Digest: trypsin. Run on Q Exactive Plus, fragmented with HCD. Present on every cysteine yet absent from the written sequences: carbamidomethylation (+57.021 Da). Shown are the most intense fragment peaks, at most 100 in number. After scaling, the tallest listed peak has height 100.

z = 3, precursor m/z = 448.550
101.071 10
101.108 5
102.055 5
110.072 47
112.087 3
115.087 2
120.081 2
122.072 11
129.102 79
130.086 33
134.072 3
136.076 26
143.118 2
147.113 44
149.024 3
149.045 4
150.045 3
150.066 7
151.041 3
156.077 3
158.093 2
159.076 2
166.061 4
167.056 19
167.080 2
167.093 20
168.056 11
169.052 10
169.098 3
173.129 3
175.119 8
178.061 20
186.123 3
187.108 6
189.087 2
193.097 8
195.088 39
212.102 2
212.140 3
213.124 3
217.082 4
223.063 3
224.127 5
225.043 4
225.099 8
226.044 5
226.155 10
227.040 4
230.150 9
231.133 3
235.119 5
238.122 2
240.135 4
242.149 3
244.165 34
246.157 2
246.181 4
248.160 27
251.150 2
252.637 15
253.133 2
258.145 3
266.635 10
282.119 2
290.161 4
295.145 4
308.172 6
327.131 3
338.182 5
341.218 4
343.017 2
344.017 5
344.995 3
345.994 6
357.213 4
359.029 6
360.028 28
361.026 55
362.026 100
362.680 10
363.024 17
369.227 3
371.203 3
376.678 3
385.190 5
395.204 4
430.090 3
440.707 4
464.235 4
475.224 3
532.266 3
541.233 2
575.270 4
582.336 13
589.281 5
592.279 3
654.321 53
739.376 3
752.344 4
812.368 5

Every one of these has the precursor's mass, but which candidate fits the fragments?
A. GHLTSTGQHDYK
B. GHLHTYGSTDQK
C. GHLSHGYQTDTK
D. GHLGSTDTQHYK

Candidate C: GHLSHGYQTDTK. Per candidate, the matched b and y ions number 5 for A, 4 for B, 15 for C and 4 for D.

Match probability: 0.99
Fragment annotation: 147.113 [y1], 248.160 [y2], 464.235 [y4], 812.368 [y7], 475.224 [y8++], 195.088 [b2], 308.172 [b3], 395.204 [b4], 532.266 [b5], 266.635 [b5++], 589.281 [b6], 295.145 [b6++], 752.344 [b7], 376.678 [b7++], 440.707 [b8++], 129.102 [y1-H2O], 130.086 [y1-NH3], 230.150 [y2-H2O], 231.133 [y2-NH3], 290.161 [b3-H2O], 167.093 [a2], 282.119 [internal SHG], 338.182 [internal HLS], 101.071 [imm(Q)], 101.108 [imm(K)], 110.072 [imm(H)], 136.076 [imm(Y)]